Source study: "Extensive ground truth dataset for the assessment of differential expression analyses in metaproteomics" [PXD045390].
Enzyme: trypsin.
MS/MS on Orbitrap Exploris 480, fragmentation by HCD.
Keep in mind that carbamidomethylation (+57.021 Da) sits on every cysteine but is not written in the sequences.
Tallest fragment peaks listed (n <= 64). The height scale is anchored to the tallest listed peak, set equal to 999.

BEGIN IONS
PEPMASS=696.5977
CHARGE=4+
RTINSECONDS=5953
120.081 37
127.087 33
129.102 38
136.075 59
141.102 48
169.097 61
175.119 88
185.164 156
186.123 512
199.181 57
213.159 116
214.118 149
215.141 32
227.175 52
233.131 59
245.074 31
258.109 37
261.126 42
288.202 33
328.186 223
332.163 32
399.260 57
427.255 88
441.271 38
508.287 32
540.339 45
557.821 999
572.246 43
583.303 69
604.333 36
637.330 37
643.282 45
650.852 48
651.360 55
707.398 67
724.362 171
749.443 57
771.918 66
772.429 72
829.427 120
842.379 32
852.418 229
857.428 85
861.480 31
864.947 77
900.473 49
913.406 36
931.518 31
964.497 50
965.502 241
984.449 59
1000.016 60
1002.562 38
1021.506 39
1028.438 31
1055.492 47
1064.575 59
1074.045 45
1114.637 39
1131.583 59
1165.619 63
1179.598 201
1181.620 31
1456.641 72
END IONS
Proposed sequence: NVTADHFAGAAADEIADPRPYAEILR
Est. probability: 99%
Modified residues: none | Monoisotopic mass: 2782.3675 Da | Precursor error: -2.1 ppm | Matched intensity: 51% | Precursor neutral mass: 2782.362 Da
Ions assigned:
120.081 → imm. F
136.075 → imm. Y
175.119 → y1
186.123 → a2
199.181 → int(IL-CO)
214.118 → b2
227.175 → int(IL)
245.074 → int(DE)
258.109 → int(AAD)
288.202 → y2
557.821 → y9^2
650.852 → y11^2
651.360 → y11^2 13C
707.398 → y12^2
771.918 → y13^2
829.427 → y14^2
857.428 → y24^3
861.480 → y7
864.947 → y15^2
900.473 → y16^2
913.406 → b9
964.497 → y18^2
984.449 → b10
1000.016 → y19^2
1055.492 → b11
1114.637 → y9
Probably mixed in: VLDVLQSEGYIR [z=2] - b2 213.159, b3 328.186, b4 427.255, y4 508.287, b5 540.339, y5 637.330, y6 724.362, y7 852.418, y8 965.502, y9 1064.575, y10 1179.598